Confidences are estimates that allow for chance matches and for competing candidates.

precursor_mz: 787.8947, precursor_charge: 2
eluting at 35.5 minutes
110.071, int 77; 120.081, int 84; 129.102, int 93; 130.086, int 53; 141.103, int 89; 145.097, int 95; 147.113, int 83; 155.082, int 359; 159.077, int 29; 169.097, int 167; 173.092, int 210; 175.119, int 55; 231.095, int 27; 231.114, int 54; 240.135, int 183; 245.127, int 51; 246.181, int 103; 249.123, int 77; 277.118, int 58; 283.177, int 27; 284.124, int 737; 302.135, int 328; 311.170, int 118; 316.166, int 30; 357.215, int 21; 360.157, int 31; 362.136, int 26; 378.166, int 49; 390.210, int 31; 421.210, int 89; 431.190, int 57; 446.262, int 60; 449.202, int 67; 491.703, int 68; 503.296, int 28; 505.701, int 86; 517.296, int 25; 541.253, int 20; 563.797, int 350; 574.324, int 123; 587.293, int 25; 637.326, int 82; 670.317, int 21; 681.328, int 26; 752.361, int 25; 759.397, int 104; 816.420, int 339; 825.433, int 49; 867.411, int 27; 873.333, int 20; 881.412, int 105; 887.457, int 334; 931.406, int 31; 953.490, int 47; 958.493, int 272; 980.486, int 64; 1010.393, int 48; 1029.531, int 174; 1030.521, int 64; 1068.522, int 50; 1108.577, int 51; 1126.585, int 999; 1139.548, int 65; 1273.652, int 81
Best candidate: ATEFPAAAGGQGAAEVK
P(correct): 0.99
Mods: none | Elemental formula: C68H107N19O24 | Theoretical neutral mass: 1573.7736 Da | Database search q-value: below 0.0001 | Protein: Electron transfer flavoprotein subunit alpha (etfA, Q1CZW7) | Position in protein: 159-175 | Measured neutral mass: 1573.775 Da
Peak annotations:
- 120.081: immonium F
- 129.102: y1-H2O
- 130.086: y1-NH3
- 141.103: int PA-CO
- 145.097: a2
- 147.113: y1
- 155.082: b2-H2O
- 169.097: int PA
- 173.092: b2
- 231.095: int TE
- 240.135: int PAA
- 245.127: int FP
- 246.181: y2
- 249.123: int EF-CO
- 277.118: int EF
- 284.124: b3-H2O
- 302.135: b3
- 311.170: int PAAA
- 316.166: int FPA
- 357.215: y3-H2O
- 360.157: int TEF-H2O
- 378.166: int TEF
- 421.210: a4
- 431.190: b4-H2O
- 446.262: y4
- 449.202: b4
- 517.296: y5
- 563.797: y13++
- 574.324: y6
- 637.326: y14++
- 670.317: b7-H2O
- 759.397: y8
- 816.420: y9
- 887.457: y10
- 958.493: y11
- 1029.531: y12
- 1108.577: y13-H2O
- 1126.585: y13
- 1273.652: y14

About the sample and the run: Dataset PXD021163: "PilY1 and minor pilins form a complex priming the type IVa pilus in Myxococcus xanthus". Sample: Myxococcus xanthus DK 1622. Sample details: strain: DK1622 derivative. Proteins were digested with trypsin. Note that the instrument was Q Exactive.